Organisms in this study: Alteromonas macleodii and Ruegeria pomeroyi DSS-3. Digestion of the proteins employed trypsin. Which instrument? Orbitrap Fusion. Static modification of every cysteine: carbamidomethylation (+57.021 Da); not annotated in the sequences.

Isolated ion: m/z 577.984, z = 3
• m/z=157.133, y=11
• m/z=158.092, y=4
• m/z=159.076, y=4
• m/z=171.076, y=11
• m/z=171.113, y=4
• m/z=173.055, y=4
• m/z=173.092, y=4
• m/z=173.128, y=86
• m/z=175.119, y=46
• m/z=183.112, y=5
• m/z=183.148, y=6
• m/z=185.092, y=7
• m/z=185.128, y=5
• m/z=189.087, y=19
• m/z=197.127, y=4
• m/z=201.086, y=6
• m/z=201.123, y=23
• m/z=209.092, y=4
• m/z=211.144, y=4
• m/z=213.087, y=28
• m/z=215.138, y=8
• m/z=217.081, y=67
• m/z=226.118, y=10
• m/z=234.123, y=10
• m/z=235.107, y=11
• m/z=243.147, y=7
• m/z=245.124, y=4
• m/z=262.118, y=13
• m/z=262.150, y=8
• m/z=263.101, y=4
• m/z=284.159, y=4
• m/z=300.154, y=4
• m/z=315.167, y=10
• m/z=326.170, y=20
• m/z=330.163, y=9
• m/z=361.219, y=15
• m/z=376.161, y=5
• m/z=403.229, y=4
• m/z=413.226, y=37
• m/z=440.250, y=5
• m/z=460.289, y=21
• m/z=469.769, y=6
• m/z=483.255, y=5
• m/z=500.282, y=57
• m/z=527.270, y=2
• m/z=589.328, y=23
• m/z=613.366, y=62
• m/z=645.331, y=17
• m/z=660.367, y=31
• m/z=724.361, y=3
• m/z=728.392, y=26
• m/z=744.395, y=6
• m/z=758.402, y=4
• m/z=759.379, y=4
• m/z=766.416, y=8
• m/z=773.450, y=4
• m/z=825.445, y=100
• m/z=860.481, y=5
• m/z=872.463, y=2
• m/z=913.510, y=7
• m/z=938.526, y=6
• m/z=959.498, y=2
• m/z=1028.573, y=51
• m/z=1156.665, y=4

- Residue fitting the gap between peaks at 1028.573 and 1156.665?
  The separation is 128.092, consistent with lysine (K) at residue mass 128.095.

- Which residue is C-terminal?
  R (arginine).

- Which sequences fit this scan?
  SINFNKPASIAEVVSR (confidence 99%)

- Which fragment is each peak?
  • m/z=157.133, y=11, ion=none
• m/z=158.092, y=4, ion=y1-NH3
• m/z=159.076, y=4, ion=none
• m/z=171.076, y=11, ion=none
• m/z=171.113, y=4, ion=none
• m/z=173.055, y=4, ion=none
• m/z=173.092, y=4, ion=none
• m/z=173.128, y=86, ion=a2
• m/z=175.119, y=46, ion=y1
• m/z=183.112, y=5, ion=b2-H2O
• m/z=183.148, y=6, ion=none
• m/z=185.092, y=7, ion=none
• m/z=185.128, y=5, ion=none
• m/z=189.087, y=19, ion=none
• m/z=197.127, y=4, ion=none
• m/z=201.086, y=6, ion=none
• m/z=201.123, y=23, ion=b2
• m/z=209.092, y=4, ion=none
• m/z=211.144, y=4, ion=none
• m/z=213.087, y=28, ion=none
• m/z=215.138, y=8, ion=none
• m/z=217.081, y=67, ion=none
• m/z=226.118, y=10, ion=none
• m/z=234.123, y=10, ion=none
• m/z=235.107, y=11, ion=none
• m/z=243.147, y=7, ion=none
• m/z=245.124, y=4, ion=y2-NH3
• m/z=262.118, y=13, ion=none
• m/z=262.150, y=8, ion=y2
• m/z=263.101, y=4, ion=none
• m/z=284.159, y=4, ion=none
• m/z=300.154, y=4, ion=int AEV
• m/z=315.167, y=10, ion=b3
• m/z=326.170, y=20, ion=none
• m/z=330.163, y=9, ion=none
• m/z=361.219, y=15, ion=y3
• m/z=376.161, y=5, ion=int NFN
• m/z=403.229, y=4, ion=none
• m/z=413.226, y=37, ion=none
• m/z=440.250, y=5, ion=int PASIA
• m/z=460.289, y=21, ion=y4
• m/z=469.769, y=6, ion=none
• m/z=483.255, y=5, ion=none
• m/z=500.282, y=57, ion=none
• m/z=527.270, y=2, ion=none
• m/z=589.328, y=23, ion=y5
• m/z=613.366, y=62, ion=none
• m/z=645.331, y=17, ion=none
• m/z=660.367, y=31, ion=y6
• m/z=724.361, y=3, ion=none
• m/z=728.392, y=26, ion=none
• m/z=744.395, y=6, ion=none
• m/z=758.402, y=4, ion=none
• m/z=759.379, y=4, ion=none
• m/z=766.416, y=8, ion=y14^2
• m/z=773.450, y=4, ion=y7
• m/z=825.445, y=100, ion=none
• m/z=860.481, y=5, ion=y8
• m/z=872.463, y=2, ion=b8
• m/z=913.510, y=7, ion=y9-H2O
• m/z=938.526, y=6, ion=none
• m/z=959.498, y=2, ion=b9
• m/z=1028.573, y=51, ion=y10
• m/z=1156.665, y=4, ion=y11